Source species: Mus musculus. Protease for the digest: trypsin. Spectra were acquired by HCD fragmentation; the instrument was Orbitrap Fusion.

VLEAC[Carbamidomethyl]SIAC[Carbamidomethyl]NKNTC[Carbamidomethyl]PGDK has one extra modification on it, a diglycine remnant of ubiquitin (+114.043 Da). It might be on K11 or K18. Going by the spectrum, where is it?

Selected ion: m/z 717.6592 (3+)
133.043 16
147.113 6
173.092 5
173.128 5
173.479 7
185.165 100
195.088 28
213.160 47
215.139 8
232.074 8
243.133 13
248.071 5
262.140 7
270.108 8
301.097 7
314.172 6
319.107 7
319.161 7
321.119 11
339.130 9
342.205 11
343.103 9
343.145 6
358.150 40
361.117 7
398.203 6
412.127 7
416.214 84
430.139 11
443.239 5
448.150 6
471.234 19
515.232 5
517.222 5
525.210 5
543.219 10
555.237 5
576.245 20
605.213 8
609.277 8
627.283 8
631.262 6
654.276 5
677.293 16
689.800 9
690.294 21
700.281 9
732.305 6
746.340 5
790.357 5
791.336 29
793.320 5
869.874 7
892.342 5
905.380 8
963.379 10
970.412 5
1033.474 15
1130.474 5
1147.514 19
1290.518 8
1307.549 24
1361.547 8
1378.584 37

It sits on K11: VLEAC[Carbamidomethyl]SIAC[Carbamidomethyl]NK[GG]NTC[Carbamidomethyl]PGDK. K11, not K18, is consistent with y4 at 416.214, y5 at 576.245 and y6 at 677.293.

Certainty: near certain, 99%
Peak assignments:
y1	147.113
y2	262.140
y3	319.161
y4	416.214
y5	576.245
y6	677.293
y7	791.336
y8	1033.474
y9	1147.514
y10	1307.549
y10++	654.276
y11	1378.584
y11++	689.800
y12++	746.340
y14++	869.874
y15++	905.380
b2	213.160
b3	342.205
y4-H2O	398.203
y10-NH3	1290.518
y11-NH3	1361.547
a2	185.165
int. LE-CO	215.139
int. AC[Carbamidomethyl]	232.074
int. LE	243.133
int. C[Carbamidomethyl]S	248.071
int. PGD	270.108
int. AC[Carbamidomethyl]S-H2O	301.097
int. LEA	314.172
int. AC[Carbamidomethyl]S	319.107
int. EAC[Carbamidomethyl]	361.117
int. C[Carbamidomethyl]PGD	430.139
int. EAC[Carbamidomethyl]S	448.150
int. NK[GG]N	471.234
int. C[Carbamidomethyl]NK[GG]	517.222
int. C[Carbamidomethyl]NK[GG]N	631.262
imm(C(cam))	133.043